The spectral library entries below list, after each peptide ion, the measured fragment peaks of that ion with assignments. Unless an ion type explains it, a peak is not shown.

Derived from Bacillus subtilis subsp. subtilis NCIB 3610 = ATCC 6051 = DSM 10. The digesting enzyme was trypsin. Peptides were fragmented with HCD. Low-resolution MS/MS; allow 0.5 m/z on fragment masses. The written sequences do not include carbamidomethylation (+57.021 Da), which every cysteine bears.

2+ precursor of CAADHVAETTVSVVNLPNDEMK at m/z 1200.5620
232.00,0.07[b2] 278.17,0.10[y2]
303.17,0.05[b3] 389.06,0.10[y3-H2O]
407.23,0.11[y3] 418.11,0.07[b4]
522.12,0.06[y4] 527.12,0.22[a5]
555.14,0.35[b5] 654.14,0.51[b6]
697.31,0.07[a7] 715.16,0.05[y6-H2O]
725.20,0.16[b7] 733.22,1.00[y6]
734.25,0.62[y6 13C] 854.29,0.13[b8]
937.30,0.07[b9-H2O] 960.27,0.16[y8]
1059.41,0.11[y9] 1137.43,0.06[b11-H2O]
1155.57,0.07[b11]
Reliability: firm, 99%

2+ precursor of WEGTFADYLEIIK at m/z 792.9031
242.12,0.28[y2-H2O] 260.20,0.53[y2]
288.18,0.95[a2] 316.14,1.00[b2]
373.24,0.64[y3 or b3] 456.20,0.37[b4-H2O]
474.25,0.28[b4] 502.10,0.48[y4]
615.18,0.40[y5] 778.41,0.55[y6]
893.44,0.71[y7] 964.37,0.71[y8]
965.48,0.49[y8 13C] 1111.51,0.63[y9]
1112.49,0.28[y9 13C]
Reliability: firm, 99%

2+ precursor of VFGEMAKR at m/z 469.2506
219.20,0.41[a2] 247.10,0.11[b2]
304.17,0.06[b3] 346.28,0.11[y6(2+)]
356.17,0.09[y3-H2O] 374.14,0.08[y3]
419.79,0.37[y7(2+)] 460.21,0.11[prec-H2O(2+)]
488.18,0.06[y4-NH3] 505.24,0.15[y4]
634.27,0.06[y5] 674.27,0.05[y6-NH3]
691.29,1.00[y6] 692.31,0.16[y6 13C]
838.29,0.23[y7] 839.23,0.09[y7 13C]
Reliability: firm, 99%

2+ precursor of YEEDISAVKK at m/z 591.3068
265.09,1.00[a2] 275.39,0.34[y2]
293.18,0.65[b2] 356.20,0.08[y3-H2O]
374.10,0.11[y3] 404.20,0.07[b3-H2O]
422.18,0.07[b3] 445.37,0.20[y4]
532.36,0.37[y5] 537.17,0.11[b4]
645.24,0.15[y6] 760.40,0.25[y7]
761.28,0.07[y7 13C] 871.45,0.15[y8-H2O]
889.39,0.68[y8] 890.50,0.25[y8 13C]
1018.41,0.24[y9 or b9-NH3]
Reliability: firm, 99%